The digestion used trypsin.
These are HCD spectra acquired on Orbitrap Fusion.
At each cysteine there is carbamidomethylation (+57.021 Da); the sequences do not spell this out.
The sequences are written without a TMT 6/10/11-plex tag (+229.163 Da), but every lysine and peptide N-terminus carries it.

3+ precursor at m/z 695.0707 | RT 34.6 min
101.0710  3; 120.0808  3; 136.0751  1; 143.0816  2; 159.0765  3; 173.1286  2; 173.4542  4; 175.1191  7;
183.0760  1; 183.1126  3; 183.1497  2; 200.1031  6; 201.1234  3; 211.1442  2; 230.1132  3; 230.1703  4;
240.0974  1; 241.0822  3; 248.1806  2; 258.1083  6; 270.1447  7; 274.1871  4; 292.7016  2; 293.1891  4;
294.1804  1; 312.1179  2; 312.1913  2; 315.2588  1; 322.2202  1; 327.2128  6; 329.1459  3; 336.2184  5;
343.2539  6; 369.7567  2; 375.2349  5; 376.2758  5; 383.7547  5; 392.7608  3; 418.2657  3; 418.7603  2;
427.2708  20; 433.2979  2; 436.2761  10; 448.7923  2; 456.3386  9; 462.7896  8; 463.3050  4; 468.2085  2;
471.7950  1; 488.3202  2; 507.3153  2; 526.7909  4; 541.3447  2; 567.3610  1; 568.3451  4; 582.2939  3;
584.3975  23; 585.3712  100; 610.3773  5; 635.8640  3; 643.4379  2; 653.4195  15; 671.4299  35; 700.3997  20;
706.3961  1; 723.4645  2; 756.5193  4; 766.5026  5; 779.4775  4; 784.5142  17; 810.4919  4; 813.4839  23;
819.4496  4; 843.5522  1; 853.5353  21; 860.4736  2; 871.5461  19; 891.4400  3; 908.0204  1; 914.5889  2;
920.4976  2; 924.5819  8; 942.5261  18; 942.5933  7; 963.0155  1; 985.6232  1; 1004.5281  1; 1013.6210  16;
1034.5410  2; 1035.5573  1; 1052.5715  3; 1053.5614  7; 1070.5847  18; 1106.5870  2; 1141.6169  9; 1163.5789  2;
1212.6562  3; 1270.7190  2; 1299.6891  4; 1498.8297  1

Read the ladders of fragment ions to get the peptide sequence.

The 3+ precursor ion, m/z 695.0707, has neutral mass 2082.190 Da.

We read the y series from the C-terminus, starting from water plus a proton (19.018):
y1 175.1191: +156.1013 = R
y2 274.1871: +99.0680 = V
y3 375.2349: +101.0478 = T
y4 488.3202: +113.0853 = L/I
y5 585.3712: +97.0510 = P
y6 700.3997: +115.0285 = D
y7 813.4839: +113.0842 = L/I
y8 942.5261: +129.0422 = E
y9 1070.5847: +128.0586 = Q
y10 1141.6169: +71.0322 = A
y11 1212.6562: +71.0393 = A
y12 1299.6891: +87.0329 = S
From the last y ion up to MH+: 783.51 = a gap of unknown composition

b series, N-terminal residue first, counted from a proton (1.007):
b1 343.2539: +342.2466 = L/I with the terminal +229.16
b2 456.3386: +113.0847 = L/I
b3 584.3975: +128.0589 = Q
b4 671.4299: +87.0324 = S
b5 784.5142: +113.0843 = L/I
b6 871.5461: +87.0319 = S
b8 1013.6210: +142.0749 = perhaps A + A
b10 1270.7190: +257.0980 = a gap (could be A + W, or C(+57.02) + P, or E + Q, in either order)
b12 1498.8297: +228.1107 = a gap (could be D + L/I, or E + V, or M + P, in either order)

The assignment is ILQSLSAAQELDPLTVR, and calculation gives its mass as 2082.189 Da. The masses do not tell L from I, so that choice is not read from the ladders.

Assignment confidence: 0.99
Fragment ions: 175.1191 y1 +R, 274.1871 y2 +V, 375.2349 y3 +T, 488.3202 y4 +L, 585.3712 y5 +P, 293.1891 y5 2+, 700.3997 y6 +D, 813.4839 y7 +L, 942.5261 y8 +E, 1070.5847 y9 +Q, 1141.6169 y10 +A, 1212.6562 y11 +A, 1299.6891 y12 +S, 343.2539 b1 +I, 456.3386 b2 +L, 584.3975 b3 +Q, 671.4299 b4 +S, 784.5142 b5 +L, 871.5461 b6 +S, 1013.6210 b8 +AA, 1270.7190 b10 +QE, 1498.8297 b12 +LD, 568.3451 y5-NH3, 1052.5715 y9-H2O, 1053.5614 y9-NH3, 526.7909 y9-H2O 2+, 653.4195 b4-H2O, 766.5026 b5-H2O, 853.5353 b6-H2O, 315.2588 a1, 643.4379 a4, 756.5193 a5, 843.5522 a6, 985.6232 a8, 143.0816 AA internal, 159.0765 SA internal, 173.1286 SL-CO internal, 183.1126 SL-H2O internal, 183.1497 PL-CO internal, 200.1031 AQ internal, 201.1234 SL internal, 211.1442 PL internal, 230.1132 SAA internal, 240.0974 QE-H2O internal, 258.1083 QE internal, 294.1804 PLT-H2O internal, 312.1913 PLT internal, 329.1459 AQE internal, 101.0710 Imm-Q, 230.1703 whole tag